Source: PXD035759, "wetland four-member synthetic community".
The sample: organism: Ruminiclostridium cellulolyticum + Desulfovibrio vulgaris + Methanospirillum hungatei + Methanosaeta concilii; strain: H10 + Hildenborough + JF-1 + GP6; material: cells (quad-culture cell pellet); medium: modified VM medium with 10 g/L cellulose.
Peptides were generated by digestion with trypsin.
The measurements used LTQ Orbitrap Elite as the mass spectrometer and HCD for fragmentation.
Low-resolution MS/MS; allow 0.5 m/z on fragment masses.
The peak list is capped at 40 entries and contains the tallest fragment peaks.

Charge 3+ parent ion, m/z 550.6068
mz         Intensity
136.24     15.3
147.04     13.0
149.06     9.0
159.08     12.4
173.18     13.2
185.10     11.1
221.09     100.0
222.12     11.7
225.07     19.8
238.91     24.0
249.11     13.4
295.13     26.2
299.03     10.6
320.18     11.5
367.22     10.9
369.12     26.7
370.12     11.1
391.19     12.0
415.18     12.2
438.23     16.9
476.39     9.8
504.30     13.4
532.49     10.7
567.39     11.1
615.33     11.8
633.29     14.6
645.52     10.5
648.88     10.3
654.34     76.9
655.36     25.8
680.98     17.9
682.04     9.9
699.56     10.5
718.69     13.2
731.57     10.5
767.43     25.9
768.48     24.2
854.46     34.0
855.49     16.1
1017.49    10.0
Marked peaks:
y1: 147.04
y3: 367.22
y4: 438.23
y5: 567.39
y6: 654.34
y7: 767.43
y8: 854.46
y9: 1017.49
b2: 249.11
b3: 320.18
b4: 391.19
b5: 504.30
b6: 633.29
b6-H2O: 615.33
a2: 221.09
y6 isotope: 655.36
y8 isotope: 855.49
Possible identities:
  TFAALEYSLSEAGYK, 99%
Chemical formula: C76H112N16O25
Monoisotopic mass: 1648.7985 Da
Precursor error: +0.1 ppm
Explained intensity: 56%
Cleavages seen: 12 of 14
Organism: Ruminiclostridium cellulolyticum
Order not shown by the fragments: T1-F2, G13-Y14